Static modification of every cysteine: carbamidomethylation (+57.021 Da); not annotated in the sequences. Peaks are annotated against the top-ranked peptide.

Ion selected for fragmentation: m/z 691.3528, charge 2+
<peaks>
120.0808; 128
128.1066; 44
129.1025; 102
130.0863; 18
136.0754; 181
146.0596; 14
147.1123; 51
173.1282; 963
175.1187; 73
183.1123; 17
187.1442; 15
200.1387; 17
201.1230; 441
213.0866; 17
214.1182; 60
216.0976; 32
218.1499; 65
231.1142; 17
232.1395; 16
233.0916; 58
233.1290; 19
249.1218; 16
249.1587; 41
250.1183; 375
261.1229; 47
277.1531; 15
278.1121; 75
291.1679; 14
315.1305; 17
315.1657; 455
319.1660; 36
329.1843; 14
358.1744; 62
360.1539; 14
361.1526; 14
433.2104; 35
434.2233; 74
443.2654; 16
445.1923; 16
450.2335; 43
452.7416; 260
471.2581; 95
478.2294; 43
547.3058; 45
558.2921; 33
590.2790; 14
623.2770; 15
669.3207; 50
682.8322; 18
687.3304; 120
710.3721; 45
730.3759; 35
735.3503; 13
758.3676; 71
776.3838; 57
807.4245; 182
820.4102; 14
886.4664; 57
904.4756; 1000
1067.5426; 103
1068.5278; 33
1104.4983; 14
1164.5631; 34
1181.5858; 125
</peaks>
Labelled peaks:
y1 +K	147.11
y2 +A	218.15
y4 +SE	434.22
y5 +I	547.31
y6 +Y	710.37
y7 +P	807.42
y8 +P	904.48
y8 2+	452.74
y9 +Y	1067.54
y10 +N	1181.59
b2 +TV	201.12
b3 +N	315.17
b4 +Y	478.23
b10	1164.56
y1-H2O	129.10
y1-NH3	130.09
y2-H2O	200.14
y3-H2O	329.18
y8-H2O	886.47
b2-H2O	183.11
a2	173.13
a4	450.23
internal-VN	214.12
internal-YP-CO	233.13
internal-YI-CO	249.16
internal-NY-CO	250.12
internal-YP	261.12
internal-YI	277.15
internal-NY	278.11
internal-YPP	358.17
internal-PPYI	471.26
internal-PPYIS	558.29
internal-PYISE	590.28
internal-PPYISE	687.33
imm Y	136.08
Best match: TVNYPPYISEAK
Estimated probability: 0.99
Error: -1.1 ppm
Share of listed intensity explained: 85%
Bonds covered: 9 of 11
Protein: Neurotrimin (NTM, Q9P121)
Taxon: Homo sapiens
Measured neutral mass: 1380.691 Da

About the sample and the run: Taxon: Homo sapiens. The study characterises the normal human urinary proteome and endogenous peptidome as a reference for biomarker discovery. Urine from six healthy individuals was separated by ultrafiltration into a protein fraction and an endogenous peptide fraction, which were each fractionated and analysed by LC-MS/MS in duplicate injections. MS/MS fragmentation: HCD.